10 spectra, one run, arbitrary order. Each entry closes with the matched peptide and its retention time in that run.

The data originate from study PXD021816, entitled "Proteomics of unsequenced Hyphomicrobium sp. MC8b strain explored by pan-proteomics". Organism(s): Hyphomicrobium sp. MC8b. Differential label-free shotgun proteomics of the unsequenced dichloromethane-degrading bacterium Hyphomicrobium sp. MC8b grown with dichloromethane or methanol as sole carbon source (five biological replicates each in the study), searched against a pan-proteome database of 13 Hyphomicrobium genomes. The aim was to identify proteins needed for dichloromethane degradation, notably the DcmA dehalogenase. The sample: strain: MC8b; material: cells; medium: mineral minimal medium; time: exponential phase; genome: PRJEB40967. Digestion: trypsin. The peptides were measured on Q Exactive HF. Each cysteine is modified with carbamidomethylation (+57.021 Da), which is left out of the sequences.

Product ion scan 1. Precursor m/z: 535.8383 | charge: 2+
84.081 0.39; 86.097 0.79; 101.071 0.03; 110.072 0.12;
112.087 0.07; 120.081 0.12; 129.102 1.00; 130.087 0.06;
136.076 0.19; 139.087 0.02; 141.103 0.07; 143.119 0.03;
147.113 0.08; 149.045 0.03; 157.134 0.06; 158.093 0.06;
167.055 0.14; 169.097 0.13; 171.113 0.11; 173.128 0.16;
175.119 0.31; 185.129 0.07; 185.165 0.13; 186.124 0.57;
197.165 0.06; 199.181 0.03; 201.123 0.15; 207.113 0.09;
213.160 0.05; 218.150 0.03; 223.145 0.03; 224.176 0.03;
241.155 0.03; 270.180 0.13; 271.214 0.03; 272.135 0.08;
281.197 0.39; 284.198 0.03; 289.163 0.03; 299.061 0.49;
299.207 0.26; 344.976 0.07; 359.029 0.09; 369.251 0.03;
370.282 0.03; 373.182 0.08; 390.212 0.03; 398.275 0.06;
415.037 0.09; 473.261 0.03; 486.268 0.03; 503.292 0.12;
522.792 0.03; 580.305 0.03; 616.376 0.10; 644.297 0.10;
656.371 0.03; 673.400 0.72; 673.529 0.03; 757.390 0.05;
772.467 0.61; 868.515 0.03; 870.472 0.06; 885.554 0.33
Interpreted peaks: y(1)+ 175.119; y(2)+ 289.163; y(3)+ 390.212; y(4)+ 503.292; y(5)+ 616.376; y(6)+ 673.400; y(7)+ 772.467; y(8)+ 885.554; b(2)+ 186.124; b(3)+ 299.207; b(4)+ 398.275; y(1)-NH3+ 158.093; y(2)-NH3+ 272.135; y(3)-NH3+ 373.182; y(4)-NH3+ 486.268; y(6)-NH3+ 656.371; y(8)-NH3+ 868.515; b(2)-NH3+ 169.097; b(3)-H2O+ 281.197; a(3)+ 271.214; a(4)+ 370.282; internal GI-CO 143.119; internal GI 171.113; internal LV-CO 185.165; internal LV 213.160; internal LVG 270.180; internal GIL 284.198; Imm-K-NH3 84.081; Imm-L/I 86.097; Imm-R-NH3 112.087
What it could be: {"GKLVGILTNR": "99%"}
Elution time: 35.5 minutes

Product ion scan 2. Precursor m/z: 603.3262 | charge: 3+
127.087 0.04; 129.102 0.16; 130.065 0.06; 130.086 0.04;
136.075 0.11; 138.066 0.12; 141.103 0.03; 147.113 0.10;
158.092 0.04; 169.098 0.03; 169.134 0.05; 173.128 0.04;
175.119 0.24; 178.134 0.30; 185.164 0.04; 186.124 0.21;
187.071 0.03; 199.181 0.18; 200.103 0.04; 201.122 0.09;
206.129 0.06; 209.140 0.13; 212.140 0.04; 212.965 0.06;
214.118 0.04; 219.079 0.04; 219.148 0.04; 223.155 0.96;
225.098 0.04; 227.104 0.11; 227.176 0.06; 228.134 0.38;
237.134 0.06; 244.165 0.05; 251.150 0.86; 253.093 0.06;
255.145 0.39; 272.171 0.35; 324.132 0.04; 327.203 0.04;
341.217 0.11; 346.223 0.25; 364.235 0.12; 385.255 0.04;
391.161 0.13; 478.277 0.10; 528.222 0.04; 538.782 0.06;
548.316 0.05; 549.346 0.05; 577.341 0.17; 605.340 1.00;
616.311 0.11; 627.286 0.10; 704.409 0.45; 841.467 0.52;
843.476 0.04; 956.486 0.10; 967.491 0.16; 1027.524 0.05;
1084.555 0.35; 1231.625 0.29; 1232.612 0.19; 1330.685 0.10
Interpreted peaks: y(1)+ 175.119; y(2)+ 272.171; y(3)+ 385.255; y(4)+ 548.316; y(5)+ 605.340; y(6)+ 704.409; y(7)+ 841.467; y(8)+ 956.486; y(9)+ 1027.524; y(10)+ 1084.555; y(11)+ 1231.625; y(11)++ 616.311; y(12)+ 1330.685; b(2)+ 251.150; b(3)+ 364.235; b(4)+ 478.277; b(5)+ 577.341; b(9)+ 967.491; y(1)-NH3+ 158.092; y(2)-NH3+ 255.145; b(3)-H2O+ 346.223; a(2)+ 223.155; a(5)+ 549.346; internal NV-CO 186.124; internal AD 187.071; internal LI-CO 199.181; internal HV-CO 209.140; internal NV 214.118; internal DH-CO 225.098; internal LI 227.176; internal IN 228.134; internal HV 237.134; internal DH 253.093; internal ADH 324.132; internal INV 327.203; internal LIN 341.217; internal FGAD 391.161; Imm-Y 136.075
What it could be: {"HLINVFGADHVGYIPR": "99%"}
Elution time: 58.2 minutes

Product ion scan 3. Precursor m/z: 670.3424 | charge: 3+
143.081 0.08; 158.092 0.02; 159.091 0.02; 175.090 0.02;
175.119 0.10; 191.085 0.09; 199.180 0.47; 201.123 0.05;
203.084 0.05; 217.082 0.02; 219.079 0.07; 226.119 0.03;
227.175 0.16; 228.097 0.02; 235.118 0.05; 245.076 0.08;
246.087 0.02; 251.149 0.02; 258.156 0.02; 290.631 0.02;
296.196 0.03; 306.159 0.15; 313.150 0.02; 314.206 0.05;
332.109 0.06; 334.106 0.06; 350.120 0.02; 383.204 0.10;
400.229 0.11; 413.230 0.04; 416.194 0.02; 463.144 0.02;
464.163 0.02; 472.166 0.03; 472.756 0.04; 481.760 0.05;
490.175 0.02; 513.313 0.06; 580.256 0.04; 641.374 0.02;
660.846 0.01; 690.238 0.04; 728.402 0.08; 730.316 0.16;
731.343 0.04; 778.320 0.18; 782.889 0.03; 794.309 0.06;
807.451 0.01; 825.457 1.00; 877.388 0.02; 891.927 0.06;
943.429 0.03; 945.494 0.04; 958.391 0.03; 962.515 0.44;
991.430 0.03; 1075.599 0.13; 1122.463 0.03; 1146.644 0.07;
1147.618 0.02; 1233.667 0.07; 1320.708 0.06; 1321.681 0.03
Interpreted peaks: y(1)+ 175.119; y(3)+ 400.229; y(4)+ 513.313; y(5)+ 641.374; y(6)+ 728.402; y(7)+ 825.457; y(7)++ 413.230; y(8)+ 962.515; y(8)++ 481.760; y(9)+ 1075.599; y(10)+ 1146.644; y(11)+ 1233.667; y(12)+ 1320.708; y(14)++ 782.889; y(16)++ 891.927; b(2)+ 227.175; b(3)+ 314.206; y(1)-NH3+ 158.092; y(3)-NH3+ 383.204; y(7)-H2O+ 807.451; y(8)-NH3+ 945.494; y(8)-H2O++ 472.756; b(3)-H2O+ 296.196; a(2)+ 199.180; internal LS 201.123; internal ES 217.082; internal PQ 226.119; internal HP 235.118; internal DE 245.076; internal IH 251.149; internal PSQ 313.150; internal DES 332.109; internal SMD 334.106
What it could be: {"ILSMDESSAIHPSQLPQR": "99%"}
Apparently also in the isolation window: M(ox)AMNVPMEDMR/2 at m/z 670.78, with b(2)+ 219.079; y(2)+ 306.159; b(3)+ 350.120; b(4)+ 464.163; y(6)+ 778.320; y(7)+ 877.388; y(8)+ 991.430
Elution time: 50.1 minutes

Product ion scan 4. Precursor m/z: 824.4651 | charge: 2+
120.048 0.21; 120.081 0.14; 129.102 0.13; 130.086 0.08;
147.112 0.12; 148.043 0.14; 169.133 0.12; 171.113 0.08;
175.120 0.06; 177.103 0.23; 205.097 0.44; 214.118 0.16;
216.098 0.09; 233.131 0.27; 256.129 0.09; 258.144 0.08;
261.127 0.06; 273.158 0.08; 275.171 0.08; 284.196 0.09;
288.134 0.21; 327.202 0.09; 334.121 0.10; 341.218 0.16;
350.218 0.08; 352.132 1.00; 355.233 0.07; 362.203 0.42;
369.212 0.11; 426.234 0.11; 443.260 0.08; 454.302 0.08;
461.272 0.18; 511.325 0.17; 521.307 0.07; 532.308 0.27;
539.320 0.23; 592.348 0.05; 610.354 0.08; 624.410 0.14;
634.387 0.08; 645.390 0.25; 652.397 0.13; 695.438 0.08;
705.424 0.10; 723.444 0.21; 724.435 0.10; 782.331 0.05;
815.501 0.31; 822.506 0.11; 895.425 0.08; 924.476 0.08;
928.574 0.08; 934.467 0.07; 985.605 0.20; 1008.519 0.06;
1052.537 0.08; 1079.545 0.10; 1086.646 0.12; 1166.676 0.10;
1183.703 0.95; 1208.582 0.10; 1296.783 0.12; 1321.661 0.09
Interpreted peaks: y(1)+ 147.112; y(2)+ 275.171; y(3)+ 362.203; y(4)+ 461.272; y(5)+ 532.308; y(6)+ 645.390; y(8)+ 815.501; y(9)+ 928.574; y(10)+ 985.605; y(11)+ 1086.646; y(12)+ 1183.703; y(13)+ 1296.783; b(2)+ 205.097; b(3)+ 352.132; y(1)-H2O+ 129.102; y(1)-NH3+ 130.086; y(2)-NH3+ 258.144; y(4)-H2O+ 443.260; y(12)-NH3+ 1166.676; b(3)-CH4SO+ 288.134; b(3)-H2O+ 334.121; a(2)+ 177.103; internal GL 171.113; internal SQ 216.098; internal M(ox)L-CO 233.131; internal PTG 256.129; internal M(ox)L 261.127; internal LGI 284.196; internal GLGI 341.218; internal GILA 355.233; internal LPTG 369.212; internal PTGLG 426.234; internal PTGLGI 539.320; Imm-F 120.081
What it could be: {"GFM(ox)LPTGLGILAVSQK": "99%"}
Elution time: 82.9 minutes

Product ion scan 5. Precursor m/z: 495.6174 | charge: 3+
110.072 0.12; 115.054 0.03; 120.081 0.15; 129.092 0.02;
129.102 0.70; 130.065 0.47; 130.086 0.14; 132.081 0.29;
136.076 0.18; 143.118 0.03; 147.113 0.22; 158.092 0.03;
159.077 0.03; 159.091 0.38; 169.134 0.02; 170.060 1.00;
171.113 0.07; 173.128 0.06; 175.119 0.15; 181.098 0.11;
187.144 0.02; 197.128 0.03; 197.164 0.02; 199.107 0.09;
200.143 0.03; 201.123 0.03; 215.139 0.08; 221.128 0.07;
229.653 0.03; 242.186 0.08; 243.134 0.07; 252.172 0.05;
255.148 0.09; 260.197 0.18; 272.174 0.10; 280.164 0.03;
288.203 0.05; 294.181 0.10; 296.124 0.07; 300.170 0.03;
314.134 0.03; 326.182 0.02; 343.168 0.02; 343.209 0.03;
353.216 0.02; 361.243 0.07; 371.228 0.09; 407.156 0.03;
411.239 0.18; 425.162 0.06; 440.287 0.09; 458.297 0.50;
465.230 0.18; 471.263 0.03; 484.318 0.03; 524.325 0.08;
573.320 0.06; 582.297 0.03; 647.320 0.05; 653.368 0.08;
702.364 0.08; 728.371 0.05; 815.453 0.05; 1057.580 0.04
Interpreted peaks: y(1)+ 147.113; y(2)+ 260.197; y(3)+ 361.243; y(4)+ 458.297; y(4)++ 229.653; y(5)+ 573.320; y(6)+ 702.364; y(7)+ 815.453; y(9)+ 1057.580; b(2)+ 300.170; y(1)-H2O+ 129.102; y(1)-NH3+ 130.086; y(2)-H2O+ 242.186; y(4)-H2O+ 440.287; y(6)-NH3++ 343.168; b(3)-NH3+ 411.239; b(4)-NH3+ 524.325; b(5)-NH3+ 653.368; a(2)+ 272.174; internal DPT-H2O 296.124; internal DPT 314.134; internal KLE-H2O 353.216; internal KLE 371.228; Imm-W 159.091
What it could be: {"WLKLEIEDPTIK": "99%"}
Elution time: 66.0 minutes

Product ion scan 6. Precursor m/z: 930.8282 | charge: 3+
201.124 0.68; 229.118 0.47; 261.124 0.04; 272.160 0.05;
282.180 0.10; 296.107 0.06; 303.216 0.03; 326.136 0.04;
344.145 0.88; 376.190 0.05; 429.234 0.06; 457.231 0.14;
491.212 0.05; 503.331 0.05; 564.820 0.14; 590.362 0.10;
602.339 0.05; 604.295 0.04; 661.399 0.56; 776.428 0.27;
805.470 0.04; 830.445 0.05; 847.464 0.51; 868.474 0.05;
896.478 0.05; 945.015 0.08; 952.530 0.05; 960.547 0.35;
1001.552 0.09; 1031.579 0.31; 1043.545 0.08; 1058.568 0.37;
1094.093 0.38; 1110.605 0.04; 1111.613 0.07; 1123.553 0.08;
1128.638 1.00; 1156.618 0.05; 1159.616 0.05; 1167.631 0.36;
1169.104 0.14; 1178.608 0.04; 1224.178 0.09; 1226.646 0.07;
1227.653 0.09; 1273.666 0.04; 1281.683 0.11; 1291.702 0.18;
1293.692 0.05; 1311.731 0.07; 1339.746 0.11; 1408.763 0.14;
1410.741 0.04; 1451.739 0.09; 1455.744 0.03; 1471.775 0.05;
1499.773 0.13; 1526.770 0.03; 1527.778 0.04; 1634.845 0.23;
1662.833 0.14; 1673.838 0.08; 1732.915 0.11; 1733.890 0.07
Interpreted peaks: y(2)+ 303.216; y(4)+ 503.331; y(5)+ 590.362; y(6)+ 661.399; y(7)+ 776.428; y(8)+ 847.464; y(9)+ 960.547; y(10)+ 1031.579; y(11)+ 1128.638; y(11)++ 564.820; y(12)+ 1291.702; y(13)+ 1451.739; y(16)+ 1732.915; y(17)++ 945.015; y(18)++ 1001.552; y(20)++ 1094.093; y(21)++ 1167.631; y(22)++ 1224.178; y(23)++ 1281.683; b(2)+ 229.118; b(3)+ 344.145; b(4)+ 457.231; b(5)+ 604.295; b(9)+ 1058.568; b(11)+ 1226.646; b(12)+ 1339.746; b(13)+ 1499.773; b(14)+ 1662.833; y(8)-NH3+ 830.445; y(11)-NH3+ 1111.613; b(3)-H2O+ 326.136; a(2)+ 201.124; a(4)+ 429.234; a(13)+ 1471.775; a(14)+ 1634.845; internal YP 261.124; internal PAI 282.180; internal DLF 376.190; b(11)+ isotope 1227.653
What it could be: {"DLDLFANLRPAICYPALADASSLKR": "99%"}
Elution time: 82.2 minutes

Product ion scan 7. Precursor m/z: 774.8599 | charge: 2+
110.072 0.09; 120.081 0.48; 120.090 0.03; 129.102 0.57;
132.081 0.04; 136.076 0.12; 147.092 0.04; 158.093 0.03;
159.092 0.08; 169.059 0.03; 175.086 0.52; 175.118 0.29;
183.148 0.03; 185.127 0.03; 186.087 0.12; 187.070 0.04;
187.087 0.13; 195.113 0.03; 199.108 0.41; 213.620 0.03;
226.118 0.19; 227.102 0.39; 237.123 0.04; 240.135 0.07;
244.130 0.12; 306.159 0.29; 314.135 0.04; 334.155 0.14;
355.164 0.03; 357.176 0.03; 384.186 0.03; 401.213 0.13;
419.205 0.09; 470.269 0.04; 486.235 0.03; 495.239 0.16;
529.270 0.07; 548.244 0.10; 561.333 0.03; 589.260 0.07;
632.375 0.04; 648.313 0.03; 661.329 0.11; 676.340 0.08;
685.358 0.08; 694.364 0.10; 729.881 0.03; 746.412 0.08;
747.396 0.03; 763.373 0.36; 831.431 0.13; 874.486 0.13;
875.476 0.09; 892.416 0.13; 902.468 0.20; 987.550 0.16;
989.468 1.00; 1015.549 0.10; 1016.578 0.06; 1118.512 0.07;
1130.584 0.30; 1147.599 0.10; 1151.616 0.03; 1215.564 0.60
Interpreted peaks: y(1)+ 175.118; y(3)+ 401.213; y(4)+ 529.270; y(5)+ 676.340; y(6)+ 763.373; y(7)+ 892.416; y(8)+ 989.468; y(8)++ 495.239; y(9)+ 1118.512; y(10)+ 1215.564; b(2)+ 334.155; y(1)-NH3+ 158.093; y(3)-NH3+ 384.186; y(8)-H2O++ 486.235; a(2)+ 306.159; internal PE-CO 199.108; internal QP 226.118; internal PE 227.102; internal PES 314.135; internal QPE 355.164; internal PESFQ 589.260; Imm-F 120.081; Imm-W 159.092
What it could be: {"FWPEPESFQPER": "99%"}
Elution time: 69.2 minutes

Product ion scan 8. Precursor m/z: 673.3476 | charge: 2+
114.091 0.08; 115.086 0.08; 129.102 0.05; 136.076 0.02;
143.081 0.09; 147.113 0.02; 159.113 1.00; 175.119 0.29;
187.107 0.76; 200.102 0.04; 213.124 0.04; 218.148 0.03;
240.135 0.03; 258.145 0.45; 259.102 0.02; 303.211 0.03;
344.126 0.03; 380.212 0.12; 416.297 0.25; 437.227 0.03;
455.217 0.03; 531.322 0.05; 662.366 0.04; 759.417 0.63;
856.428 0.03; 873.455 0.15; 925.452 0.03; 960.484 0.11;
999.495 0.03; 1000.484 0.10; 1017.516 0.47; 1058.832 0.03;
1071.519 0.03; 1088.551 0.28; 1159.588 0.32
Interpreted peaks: y(1)+ 175.119; y(2)+ 303.211; y(3)+ 416.297; y(4)+ 531.322; y(5)+ 662.366; y(6)+ 759.417; y(6)++ 380.212; y(7)+ 873.455; y(8)+ 960.484; y(9)+ 1017.516; y(10)+ 1088.551; y(11)+ 1159.588; b(2)+ 187.107; b(3)+ 258.145; y(7)-NH3+ 856.428; y(9)-H2O+ 999.495; y(9)-NH3+ 1000.484; y(10)-NH3+ 1071.519; b(3)-H2O+ 240.135; a(2)+ 159.113; internal AA-CO 115.086; internal AA 143.081; internal AAG 200.102; internal GSN 259.102; internal PMD 344.126
What it could be: {"SVAAGSNPMDLKR": "99%"}
Elution time: 26.6 minutes

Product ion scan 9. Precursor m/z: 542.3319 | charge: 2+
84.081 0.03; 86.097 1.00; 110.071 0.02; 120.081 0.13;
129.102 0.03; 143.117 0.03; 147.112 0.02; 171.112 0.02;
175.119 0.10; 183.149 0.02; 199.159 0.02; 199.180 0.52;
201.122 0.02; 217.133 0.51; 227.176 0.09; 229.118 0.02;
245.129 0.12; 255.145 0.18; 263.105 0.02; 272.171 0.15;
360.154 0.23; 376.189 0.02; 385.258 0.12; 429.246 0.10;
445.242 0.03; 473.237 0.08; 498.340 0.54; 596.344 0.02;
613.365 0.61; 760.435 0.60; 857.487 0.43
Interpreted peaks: y(1)+ 175.119; y(2)+ 272.171; y(3)+ 385.258; y(4)+ 498.340; y(5)+ 613.365; y(6)+ 760.435; y(7)+ 857.487; y(7)++ 429.246; b(2)+ 227.176; y(2)-NH3+ 255.145; y(5)-NH3+ 596.344; a(2)+ 199.180; internal DI-CO 201.122; internal PF-CO 217.133; internal DI 229.118; internal PF 245.129; internal FD 263.105; internal PFD 360.154; internal FDI 376.189; internal IPFD 473.237; Imm-L/I 86.097; Imm-F 120.081
What it could be: {"LIPFDILPR": "99%"}
Elution time: 83.1 minutes

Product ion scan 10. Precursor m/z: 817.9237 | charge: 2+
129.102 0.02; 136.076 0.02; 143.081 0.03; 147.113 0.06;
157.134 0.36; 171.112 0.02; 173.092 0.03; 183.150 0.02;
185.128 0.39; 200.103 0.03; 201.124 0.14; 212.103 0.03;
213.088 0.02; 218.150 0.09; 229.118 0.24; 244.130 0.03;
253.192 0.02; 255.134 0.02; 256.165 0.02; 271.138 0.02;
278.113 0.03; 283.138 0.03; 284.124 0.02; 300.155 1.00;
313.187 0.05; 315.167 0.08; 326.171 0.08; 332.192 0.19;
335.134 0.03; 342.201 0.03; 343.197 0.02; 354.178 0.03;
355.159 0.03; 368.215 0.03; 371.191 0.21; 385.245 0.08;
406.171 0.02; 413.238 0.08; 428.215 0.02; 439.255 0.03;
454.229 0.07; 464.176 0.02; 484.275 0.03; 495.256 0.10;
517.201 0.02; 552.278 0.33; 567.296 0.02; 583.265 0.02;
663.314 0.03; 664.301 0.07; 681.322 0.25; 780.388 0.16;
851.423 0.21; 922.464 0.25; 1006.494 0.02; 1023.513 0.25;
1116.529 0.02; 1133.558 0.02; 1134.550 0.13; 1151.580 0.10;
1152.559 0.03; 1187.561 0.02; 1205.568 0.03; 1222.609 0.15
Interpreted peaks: y(1)+ 147.113; y(2)+ 218.150; y(3)+ 332.192; y(4)+ 495.256; y(5)+ 552.278; y(6)+ 681.322; y(7)+ 780.388; y(8)+ 851.423; y(9)+ 922.464; y(10)+ 1023.513; y(11)+ 1151.580; y(12)+ 1222.609; b(2)+ 185.128; b(3)+ 300.155; b(4)+ 413.238; b(5)+ 484.275; y(1)-H2O+ 129.102; y(2)-NH3+ 201.124; y(3)-NH3+ 315.167; y(6)-H2O+ 663.314; y(6)-NH3+ 664.301; y(10)-NH3+ 1006.494; y(11)-H2O+ 1133.558; y(11)-NH3+ 1134.550; y(12)-NH3+ 1205.568; a(2)+ 157.134; a(4)+ 385.245; internal AA 143.081; internal AV 171.112; internal TA 173.092; internal AQ 200.103; internal LD 229.118; internal TAA 244.130; internal YN 278.113; internal LAQ 313.187; internal GYN 335.134; internal LDL 342.201; internal TAAV 343.197; internal AAVE 371.191; internal GYNA 406.171; internal DLAQ 428.215; internal EGYN 464.176; Imm-Y 136.076
What it could be: {"ALDLAQTAAVEGYNAK": "99%"}
Elution time: 57.6 minutes